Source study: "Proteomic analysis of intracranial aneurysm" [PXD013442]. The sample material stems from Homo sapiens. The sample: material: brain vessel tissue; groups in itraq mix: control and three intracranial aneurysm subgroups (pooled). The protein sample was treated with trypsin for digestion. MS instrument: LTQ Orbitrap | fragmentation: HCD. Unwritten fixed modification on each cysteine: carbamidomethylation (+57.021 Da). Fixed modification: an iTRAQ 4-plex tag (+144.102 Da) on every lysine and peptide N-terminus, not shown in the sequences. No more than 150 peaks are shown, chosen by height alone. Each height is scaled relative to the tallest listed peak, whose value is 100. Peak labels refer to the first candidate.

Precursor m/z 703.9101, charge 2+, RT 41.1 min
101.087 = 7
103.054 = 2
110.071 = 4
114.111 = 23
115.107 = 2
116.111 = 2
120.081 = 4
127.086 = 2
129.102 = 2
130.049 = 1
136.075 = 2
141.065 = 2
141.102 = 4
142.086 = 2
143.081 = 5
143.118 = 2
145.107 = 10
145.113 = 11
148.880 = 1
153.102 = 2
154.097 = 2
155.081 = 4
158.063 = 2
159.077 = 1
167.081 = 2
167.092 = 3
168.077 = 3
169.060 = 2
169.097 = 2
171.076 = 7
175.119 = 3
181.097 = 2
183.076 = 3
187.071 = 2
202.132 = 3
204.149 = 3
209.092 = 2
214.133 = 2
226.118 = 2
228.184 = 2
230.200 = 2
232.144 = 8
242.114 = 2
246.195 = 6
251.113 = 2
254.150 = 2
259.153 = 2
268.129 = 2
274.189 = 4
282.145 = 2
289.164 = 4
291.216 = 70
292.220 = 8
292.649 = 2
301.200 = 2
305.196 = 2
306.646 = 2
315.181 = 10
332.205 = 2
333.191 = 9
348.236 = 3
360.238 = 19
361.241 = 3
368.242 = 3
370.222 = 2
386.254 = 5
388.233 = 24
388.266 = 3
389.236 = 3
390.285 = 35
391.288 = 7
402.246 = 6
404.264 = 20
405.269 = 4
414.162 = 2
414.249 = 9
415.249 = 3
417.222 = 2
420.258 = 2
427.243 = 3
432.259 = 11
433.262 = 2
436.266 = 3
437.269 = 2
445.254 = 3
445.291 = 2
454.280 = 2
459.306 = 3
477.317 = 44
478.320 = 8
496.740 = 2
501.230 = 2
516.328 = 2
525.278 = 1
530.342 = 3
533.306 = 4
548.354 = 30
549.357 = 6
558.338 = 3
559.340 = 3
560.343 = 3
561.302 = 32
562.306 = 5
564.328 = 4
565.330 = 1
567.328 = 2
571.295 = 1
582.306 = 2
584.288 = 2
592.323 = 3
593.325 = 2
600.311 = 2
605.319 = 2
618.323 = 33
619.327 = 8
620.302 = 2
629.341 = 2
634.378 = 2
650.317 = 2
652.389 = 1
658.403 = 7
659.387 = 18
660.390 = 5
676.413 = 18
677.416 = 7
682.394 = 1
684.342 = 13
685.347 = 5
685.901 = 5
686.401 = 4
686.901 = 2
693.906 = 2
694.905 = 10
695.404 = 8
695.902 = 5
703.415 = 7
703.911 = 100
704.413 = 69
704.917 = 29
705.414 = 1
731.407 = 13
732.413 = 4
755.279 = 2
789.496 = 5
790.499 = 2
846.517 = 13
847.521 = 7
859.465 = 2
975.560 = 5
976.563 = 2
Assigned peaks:
m/z 291.216: y(1)+
m/z 390.285: y(2)+
m/z 477.317: y(3)+
m/z 548.354: y(4)+
m/z 676.413: y(5)+
m/z 789.496: y(6)+
m/z 846.517: y(7)+
m/z 975.560: y(8)+
m/z 232.144: b(1)+
m/z 333.191: b(2)+
m/z 432.259: b(3)+
m/z 561.302: b(4)+
m/z 618.323: b(5)+
m/z 731.407: b(6)+
m/z 859.465: b(7)+
m/z 274.189: y(1)-NH3+
m/z 459.306: y(3)-H2O+
m/z 530.342: y(4)-H2O+
m/z 658.403: y(5)-H2O+
m/z 659.387: y(5)-NH3+
m/z 315.181: b(2)-H2O+
m/z 414.249: b(3)-H2O+
m/z 600.311: b(5)-H2O+
m/z 204.149: a(1)+
m/z 305.196: a(2)+
m/z 404.264: a(3)+
m/z 533.306: a(4)+
m/z 703.415: a(6)+
m/z 694.905: p-H2O++
m/z 703.911: p++
m/z 141.065: internal AS-H2O
m/z 159.077: internal AS
m/z 169.060: internal EG-H2O
m/z 187.071: internal EG
m/z 114.111: reporter
m/z 115.107: reporter
m/z 116.111: reporter
m/z 292.220: y(1)+ 13C
m/z 391.288: y(2)+ 13C
m/z 405.269: a(3)+ 13C
m/z 415.249: b(3)-H2O+ 13C
m/z 433.262: b(3)+ 13C
m/z 478.320: y(3)+ 13C
m/z 549.357: y(4)+ 13C
m/z 562.306: b(4)+ 13C
m/z 619.327: b(5)+ 13C
m/z 660.390: y(5)-NH3+ 13C
m/z 677.416: y(5)+ 13C
m/z 695.404: p-H2O++ 13C
m/z 695.902: p-H2O++ 13C2
m/z 704.413: p++ 13C
m/z 704.917: p++ 13C2
m/z 705.414: p++ 13C3
m/z 732.413: b(6)+ 13C
m/z 790.499: y(6)+ 13C
m/z 847.521: y(7)+ 13C
m/z 976.563: y(8)+ 13C
Plausible peptides:
* STVEGIQASVK (confidence 0.99)
Theoretical neutral mass: 1405.8020 Da; Backbone bonds with an ion: 10 of 10; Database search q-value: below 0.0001; Protein: Vinculin (VCL, P18206); Taxon: Homo sapiens; Order not shown by the fragments: none